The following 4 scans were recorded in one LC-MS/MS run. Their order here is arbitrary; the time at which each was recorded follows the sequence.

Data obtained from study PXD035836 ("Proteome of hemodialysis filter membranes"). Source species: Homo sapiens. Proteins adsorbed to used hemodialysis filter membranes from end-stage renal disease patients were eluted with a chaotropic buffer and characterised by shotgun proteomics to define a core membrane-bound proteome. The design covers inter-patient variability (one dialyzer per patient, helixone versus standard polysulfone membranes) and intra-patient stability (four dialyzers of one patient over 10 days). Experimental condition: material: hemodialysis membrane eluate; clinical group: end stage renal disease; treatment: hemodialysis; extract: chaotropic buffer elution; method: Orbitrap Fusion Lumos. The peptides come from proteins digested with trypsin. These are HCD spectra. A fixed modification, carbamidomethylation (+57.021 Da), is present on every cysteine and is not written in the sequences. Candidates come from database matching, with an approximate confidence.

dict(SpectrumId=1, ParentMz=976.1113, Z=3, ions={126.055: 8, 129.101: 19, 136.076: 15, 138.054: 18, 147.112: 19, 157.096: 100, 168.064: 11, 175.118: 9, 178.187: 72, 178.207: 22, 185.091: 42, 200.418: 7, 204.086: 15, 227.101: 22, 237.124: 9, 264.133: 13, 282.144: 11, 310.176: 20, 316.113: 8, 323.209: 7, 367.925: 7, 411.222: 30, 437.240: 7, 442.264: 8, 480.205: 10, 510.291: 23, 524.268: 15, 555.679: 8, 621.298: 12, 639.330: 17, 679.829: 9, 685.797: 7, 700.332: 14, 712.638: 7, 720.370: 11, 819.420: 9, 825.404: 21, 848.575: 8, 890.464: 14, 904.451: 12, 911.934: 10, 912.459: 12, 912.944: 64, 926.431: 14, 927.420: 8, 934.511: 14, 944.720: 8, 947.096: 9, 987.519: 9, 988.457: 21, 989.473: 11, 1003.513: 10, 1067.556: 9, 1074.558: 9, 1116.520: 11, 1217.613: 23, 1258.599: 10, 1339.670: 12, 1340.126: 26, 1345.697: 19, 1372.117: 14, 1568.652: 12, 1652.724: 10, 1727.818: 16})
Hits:
1. SPPEISHGVVAHM[Oxidation]SDSYQYGEEVTYK (secure)
Fragment assignments: 147.112 (y1), 310.176 (y2), 411.222 (y3), 510.291 (y4), 639.330 (y5), 825.404 (y7), 988.457 (y8), 1116.520 (y9), 1568.652 (y13), 947.096 (y25+++), 185.091 (b2), 282.144 (b3), 524.268 (b5), 904.451 (b9), 1003.513 (b10), 1074.558 (b11), 679.829 (b13++), 129.101 (y1-H2O), 264.133 (b3-H2O), 157.096 (a2), 316.113 (int GEE), 437.240 (int PPEI), 621.298 (int PEISHG), 136.076 (immonium Y)
Recorded at 81.1 min

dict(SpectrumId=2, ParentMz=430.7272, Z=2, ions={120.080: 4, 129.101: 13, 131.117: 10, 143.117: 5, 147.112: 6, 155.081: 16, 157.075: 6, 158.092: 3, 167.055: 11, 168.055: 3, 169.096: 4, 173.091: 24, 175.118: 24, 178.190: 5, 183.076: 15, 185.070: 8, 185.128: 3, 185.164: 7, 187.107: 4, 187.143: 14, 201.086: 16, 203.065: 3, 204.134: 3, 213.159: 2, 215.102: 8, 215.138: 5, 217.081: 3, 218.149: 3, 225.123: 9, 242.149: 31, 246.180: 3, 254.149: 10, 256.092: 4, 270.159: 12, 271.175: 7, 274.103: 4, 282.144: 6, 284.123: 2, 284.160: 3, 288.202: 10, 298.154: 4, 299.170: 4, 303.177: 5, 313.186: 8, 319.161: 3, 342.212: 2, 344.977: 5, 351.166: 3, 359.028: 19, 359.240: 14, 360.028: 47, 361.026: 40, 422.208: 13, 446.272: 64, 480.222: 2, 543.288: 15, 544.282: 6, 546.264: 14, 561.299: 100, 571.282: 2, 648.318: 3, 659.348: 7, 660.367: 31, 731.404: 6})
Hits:
1. EAVDSALR (secure)
Fragment assignments: 175.118 (y1), 288.202 (y2), 359.240 (y3), 446.272 (y4), 561.299 (y5), 660.367 (y6), 731.404 (y7), 201.086 (b2), 158.092 (y1-NH3), 271.175 (y2-NH3), 342.212 (y3-NH3), 543.288 (y5-H2O), 183.076 (b2-H2O), 282.144 (b3-H2O), 173.091 (a2), 185.128 (int AL), 187.107 (int VD-CO), 203.065 (int DS), 215.102 (int VD), 256.092 (int DSA-H2O), 274.103 (int DSA)
Recorded at 54.9 min

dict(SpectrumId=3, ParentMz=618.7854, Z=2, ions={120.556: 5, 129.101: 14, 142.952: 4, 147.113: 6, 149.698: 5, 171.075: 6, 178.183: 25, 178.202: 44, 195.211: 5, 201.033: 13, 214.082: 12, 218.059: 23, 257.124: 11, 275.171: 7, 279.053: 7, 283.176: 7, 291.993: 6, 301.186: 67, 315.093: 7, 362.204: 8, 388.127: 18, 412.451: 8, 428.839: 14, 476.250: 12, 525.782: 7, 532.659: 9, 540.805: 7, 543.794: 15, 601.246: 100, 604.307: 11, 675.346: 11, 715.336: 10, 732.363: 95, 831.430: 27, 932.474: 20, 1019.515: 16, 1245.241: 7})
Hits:
1. GCSTVGAQNSQK (secure)
Fragment assignments: 147.113 (y1), 275.171 (y2), 362.204 (y3), 476.250 (y4), 604.307 (y5), 675.346 (y6), 732.363 (y7), 831.430 (y8), 932.474 (y9), 1019.515 (y10), 218.059 (b2), 129.101 (y1-H2O), 715.336 (y7-NH3), 388.127 (b4-H2O), 257.124 (int GAQ)
Recorded at 27.3 min

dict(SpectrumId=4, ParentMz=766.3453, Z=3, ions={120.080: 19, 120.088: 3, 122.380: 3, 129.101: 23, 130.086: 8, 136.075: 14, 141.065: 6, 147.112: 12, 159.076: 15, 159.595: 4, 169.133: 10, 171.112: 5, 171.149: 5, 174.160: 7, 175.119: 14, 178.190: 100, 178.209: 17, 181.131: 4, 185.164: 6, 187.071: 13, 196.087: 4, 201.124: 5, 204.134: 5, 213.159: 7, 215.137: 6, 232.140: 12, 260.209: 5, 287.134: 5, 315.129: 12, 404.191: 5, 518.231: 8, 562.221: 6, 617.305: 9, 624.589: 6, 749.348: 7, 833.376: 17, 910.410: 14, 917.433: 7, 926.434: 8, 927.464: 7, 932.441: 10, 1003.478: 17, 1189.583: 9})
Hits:
1. GEQMASYFGHSVAVTDVNGDGR (secure)
Fragment assignments: 175.119 (y1), 232.140 (y2), 404.191 (y4), 518.231 (y5), 617.305 (y6), 833.376 (y8), 932.441 (y9), 1003.478 (y10), 1189.583 (y12), 926.434 (y18++), 187.071 (b2), 315.129 (b3), 917.433 (y18-H2O++), 159.076 (a2), 287.134 (a3), 171.112 (int VA), 201.124 (int VT), 120.080 (immonium F), 136.075 (immonium Y)
Recorded at 98.7 min